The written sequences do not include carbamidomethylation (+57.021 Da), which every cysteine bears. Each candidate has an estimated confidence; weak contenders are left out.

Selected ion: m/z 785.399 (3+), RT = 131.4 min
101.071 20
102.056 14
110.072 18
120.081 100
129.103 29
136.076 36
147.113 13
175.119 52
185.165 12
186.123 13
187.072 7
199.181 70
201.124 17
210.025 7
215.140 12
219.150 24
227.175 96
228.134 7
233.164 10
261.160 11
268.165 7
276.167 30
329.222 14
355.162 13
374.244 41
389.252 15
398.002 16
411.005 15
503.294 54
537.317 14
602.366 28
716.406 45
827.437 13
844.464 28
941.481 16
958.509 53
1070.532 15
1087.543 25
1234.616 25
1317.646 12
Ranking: {"ILFVGESVQM(+15.99)FENQNVNLTR": "99%"}
Modifications: oxidation on M10
Molecular formula: C103H164N28O33S
Taxon: Homo sapiens
Stretches of unproven order: V4-M10
Fragment ions: 101.071 is Q immonium | 102.056 is E immonium | 120.081 is F immonium | 175.119 is y(1) | 186.123 is y(3)-H2O(2+) | 187.072 is int GE | 199.181 is a(2) | 215.140 is int LT | 227.175 is b(2) | 228.134 is int VQ | 233.164 is int LF-CO | 261.160 is int LF | 276.167 is y(2) | 374.244 is b(3) | 389.252 is y(3) | 503.294 is y(4) | 602.366 is y(5) | 716.406 is y(6) | 827.437 is y(7)-NH3 | 844.464 is y(7) | 941.481 is y(8)-NH3 | 958.509 is y(8) | 1070.532 is y(9)-NH3 | 1087.543 is y(9) | 1234.616 is y(10)

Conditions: Sample origin: Homo sapiens. Digest: trypsin. Ion dissociation was performed by HCD.